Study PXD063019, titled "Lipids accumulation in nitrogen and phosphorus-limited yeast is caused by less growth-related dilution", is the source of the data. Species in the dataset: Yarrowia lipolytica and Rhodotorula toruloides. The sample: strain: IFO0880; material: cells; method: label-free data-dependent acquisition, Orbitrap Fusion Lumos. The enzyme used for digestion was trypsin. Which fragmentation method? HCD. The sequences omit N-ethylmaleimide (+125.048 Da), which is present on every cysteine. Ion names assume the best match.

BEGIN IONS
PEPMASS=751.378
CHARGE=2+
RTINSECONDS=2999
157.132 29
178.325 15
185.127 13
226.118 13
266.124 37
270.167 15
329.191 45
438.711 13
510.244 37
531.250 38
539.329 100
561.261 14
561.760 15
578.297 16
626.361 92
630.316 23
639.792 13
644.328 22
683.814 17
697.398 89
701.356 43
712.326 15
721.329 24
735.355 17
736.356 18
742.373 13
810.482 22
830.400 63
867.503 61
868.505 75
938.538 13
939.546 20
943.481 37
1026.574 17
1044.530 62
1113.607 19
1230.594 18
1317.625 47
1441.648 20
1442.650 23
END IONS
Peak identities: 329.191: y3 +GPR; 531.250: y5 +SD; 630.316: y6 +V; 701.356: y7 +A; 830.400: y8 +E; 943.481: y9 +L; 1044.530: y10 +T; 1317.625: y13 +SGE; 185.127: b2 +AL; 157.132: a2; 742.373: prec-H2O²⁺
Proposed peptide: ALSGETLEAVSDGPR 75%; alternatively ALSGETLEVASDGPR 25%
More than one peptide fits the precursor and some of the fragments.
Measured neutral mass: 1500.741 Da